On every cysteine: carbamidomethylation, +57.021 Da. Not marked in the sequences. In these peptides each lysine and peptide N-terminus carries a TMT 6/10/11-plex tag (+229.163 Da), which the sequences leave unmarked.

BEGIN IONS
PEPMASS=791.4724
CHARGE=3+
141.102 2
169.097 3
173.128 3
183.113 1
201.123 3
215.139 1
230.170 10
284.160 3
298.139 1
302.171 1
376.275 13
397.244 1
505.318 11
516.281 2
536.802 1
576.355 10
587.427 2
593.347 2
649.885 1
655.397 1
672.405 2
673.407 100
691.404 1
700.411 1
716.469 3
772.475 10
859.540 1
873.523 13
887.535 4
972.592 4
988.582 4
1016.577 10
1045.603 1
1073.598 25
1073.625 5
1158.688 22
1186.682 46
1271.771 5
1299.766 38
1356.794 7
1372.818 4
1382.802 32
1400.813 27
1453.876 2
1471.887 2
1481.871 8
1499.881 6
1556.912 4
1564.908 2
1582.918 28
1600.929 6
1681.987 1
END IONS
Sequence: KEGNEGLLTVTVPAEK - almost certain, 99%
Chemical formula: C97[13C]12H185N22[15N]3O32
Calculated mass: 2371.3931 Da
Matched intensity: 94%
Bonds covered: 14 of 15
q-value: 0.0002
Protein: Trigger factor (tig, P66934)
Observed mass: 2371.395 Da
Fragment ions: 141.10 = int. PA-28, 169.10 = int. PA, 173.13 = int. TV-28, 183.11 = int. TV-18, 201.12 = int. TV, 215.14 = int. LT, 230.17 = cleaved tag, 284.16 = int. TVT-18, 298.14 = int. PAE, 302.17 = int. TVT, 376.28 = y1, 397.24 = int. VTVP, 505.32 = y2, 576.36 = y3, 587.43 = b1, 655.40 = y4-18, 673.41 = y4, 716.47 = b2, 772.48 = y5, 859.54 = a4, 873.52 = y6, 887.54 = b4, 972.59 = y7, 988.58 = a5, 1016.58 = b5, 1045.60 = a6, 1073.60 = b6, 1158.69 = a7, 1186.68 = b7, 1271.77 = a8, 1299.77 = b8, 1372.82 = a9, 1382.80 = b9-18, 1400.81 = b9, 1471.89 = a10, 1481.87 = b10-18, 1499.88 = b10, 1582.92 = b11-18, 1600.93 = b11, 1681.99 = b12-18

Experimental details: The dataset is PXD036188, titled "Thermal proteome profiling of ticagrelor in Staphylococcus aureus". organism=Staphylococcus aureus. Two-dimensional thermal proteome profiling (temperature and ticagrelor concentration) was used to find proteins whose stability or abundance changes when Staphylococcus aureus lysate or live cells are exposed to the antiplatelet drug ticagrelor. This was part of a study of drug combinations in Gram-positive bacteria, where ticagrelor synergised with cationic antibiotics. The sample: tmt mix: ticagrelor doses and temperatures (2D thermal proteome profiling). The digestion used trypsin. Run on Q Exactive.